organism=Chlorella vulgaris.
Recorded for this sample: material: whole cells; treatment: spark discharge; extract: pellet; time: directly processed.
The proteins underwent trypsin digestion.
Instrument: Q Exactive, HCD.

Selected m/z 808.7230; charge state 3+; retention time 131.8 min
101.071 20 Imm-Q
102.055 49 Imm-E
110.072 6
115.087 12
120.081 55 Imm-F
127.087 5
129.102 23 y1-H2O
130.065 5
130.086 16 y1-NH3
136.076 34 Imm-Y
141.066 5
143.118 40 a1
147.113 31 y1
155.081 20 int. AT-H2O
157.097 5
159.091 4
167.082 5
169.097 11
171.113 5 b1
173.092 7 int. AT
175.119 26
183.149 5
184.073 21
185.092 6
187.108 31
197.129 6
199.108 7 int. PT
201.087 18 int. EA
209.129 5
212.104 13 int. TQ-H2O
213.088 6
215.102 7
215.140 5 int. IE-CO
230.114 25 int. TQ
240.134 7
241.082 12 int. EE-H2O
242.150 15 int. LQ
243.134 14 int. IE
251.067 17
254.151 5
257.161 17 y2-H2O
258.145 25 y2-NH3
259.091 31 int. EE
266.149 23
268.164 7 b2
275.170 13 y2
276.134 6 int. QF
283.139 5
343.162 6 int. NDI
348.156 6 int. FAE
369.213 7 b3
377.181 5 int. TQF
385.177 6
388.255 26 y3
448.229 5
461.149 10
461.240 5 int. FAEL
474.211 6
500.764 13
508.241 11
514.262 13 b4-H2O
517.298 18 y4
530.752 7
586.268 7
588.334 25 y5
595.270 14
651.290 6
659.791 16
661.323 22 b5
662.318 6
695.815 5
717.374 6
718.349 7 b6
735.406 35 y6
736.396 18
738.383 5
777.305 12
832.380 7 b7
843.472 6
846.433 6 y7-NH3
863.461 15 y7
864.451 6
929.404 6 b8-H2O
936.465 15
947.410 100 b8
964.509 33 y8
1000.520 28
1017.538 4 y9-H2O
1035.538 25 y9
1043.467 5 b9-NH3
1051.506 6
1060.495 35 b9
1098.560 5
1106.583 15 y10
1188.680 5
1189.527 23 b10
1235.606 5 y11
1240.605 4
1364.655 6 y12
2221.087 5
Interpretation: [Carbamidomethyl]-LPTYEGNDIEEAATQFAELQK, moderate
Neutral mass: 2423.147 Da